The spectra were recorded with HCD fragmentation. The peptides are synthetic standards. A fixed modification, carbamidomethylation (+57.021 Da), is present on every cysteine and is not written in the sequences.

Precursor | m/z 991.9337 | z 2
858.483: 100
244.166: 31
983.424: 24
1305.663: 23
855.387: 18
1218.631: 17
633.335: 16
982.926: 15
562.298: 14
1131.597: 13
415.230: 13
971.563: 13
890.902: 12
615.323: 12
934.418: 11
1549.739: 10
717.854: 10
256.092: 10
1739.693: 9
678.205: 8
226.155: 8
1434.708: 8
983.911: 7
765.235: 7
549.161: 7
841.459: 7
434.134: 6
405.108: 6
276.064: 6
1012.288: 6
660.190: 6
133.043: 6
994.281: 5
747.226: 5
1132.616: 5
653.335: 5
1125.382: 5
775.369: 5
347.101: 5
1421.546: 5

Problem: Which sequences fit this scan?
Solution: DSACDESSCIPKAFGNPK
How sure: 99%
Could also be: none in contention

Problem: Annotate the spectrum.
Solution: 133.043 C(cam) immonium | 226.155 y2-H2O | 244.166 y2 | 256.092 b3-H2O | 276.064 internal CD | 347.101 internal ACD | 405.108 internal CDE | 415.230 y4 | 434.134 b4 | 549.161 b5 | 562.298 y5 | 615.323 internal PKAFGN | 633.335 y6 | 653.335 y12(2+) | 660.190 b6-H2O | 678.205 b6 | 717.854 y13(2+) | 747.226 b7-H2O | 765.235 b7 | 775.369 y14(2+) | 841.459 y8-NH3 | 855.387 y15(2+) | 858.483 y8 | 890.902 y16(2+) | 934.418 y17(2+) | 971.563 y9 | 982.926 precursor-H2O(2+) | 983.424 precursor-NH3(2+) | 994.281 b9-H2O | 1012.288 b9 | 1125.382 b10 | 1131.597 y10 | 1218.631 y11 | 1305.663 y12 | 1434.708 y13 | 1549.739 y14 | 1739.693 b16

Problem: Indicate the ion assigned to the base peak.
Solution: m/z 858.483 = y8; the last 8 residues (PKAFGNPK), charge 1+.

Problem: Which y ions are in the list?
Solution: y2, y4, y5, y6, y8, y9, y10, y11, y12, y13, y14, y15, y16 and y17.